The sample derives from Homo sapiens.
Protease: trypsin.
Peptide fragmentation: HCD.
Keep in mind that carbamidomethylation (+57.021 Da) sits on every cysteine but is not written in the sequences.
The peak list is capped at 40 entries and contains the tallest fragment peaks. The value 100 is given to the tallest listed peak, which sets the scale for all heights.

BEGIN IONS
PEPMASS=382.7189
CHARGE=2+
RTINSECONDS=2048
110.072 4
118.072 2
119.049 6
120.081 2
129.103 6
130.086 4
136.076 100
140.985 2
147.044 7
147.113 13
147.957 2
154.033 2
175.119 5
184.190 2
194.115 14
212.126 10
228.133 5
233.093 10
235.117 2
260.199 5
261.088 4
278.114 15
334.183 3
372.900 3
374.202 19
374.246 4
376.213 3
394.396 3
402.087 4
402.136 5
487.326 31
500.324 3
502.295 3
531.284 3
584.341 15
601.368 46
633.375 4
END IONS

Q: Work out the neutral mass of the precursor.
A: Take the m/z, subtract 1.00728, multiply what remains by 2, and you get 763.423 Da.

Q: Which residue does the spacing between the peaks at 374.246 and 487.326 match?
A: The gap comes to 113.080. The residue that fits is leucine or isoleucine (L/I), residue mass 113.084.

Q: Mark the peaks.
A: y1-H2O 129.10 | y1-NH3 130.09 | immonium Y 136.08 | y1 147.11 | internal-NL 228.13 | y2 260.20 | b2-NH3 261.09 | b2 278.11 | precursor-NH3(2+) 374.20 | y3 374.25 | y4 487.33 | y5-NH3 584.34 | y5 601.37

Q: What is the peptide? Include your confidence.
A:
* YNLNIK, 0.99

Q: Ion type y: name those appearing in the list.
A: y1, y2, y3, y4 and y5.

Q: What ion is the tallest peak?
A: m/z 136.076 is identified as immonium Y, representing the immonium ion of tyrosine.

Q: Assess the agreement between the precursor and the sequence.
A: +0.5 ppm, based on a calculated m/z of 382.7187.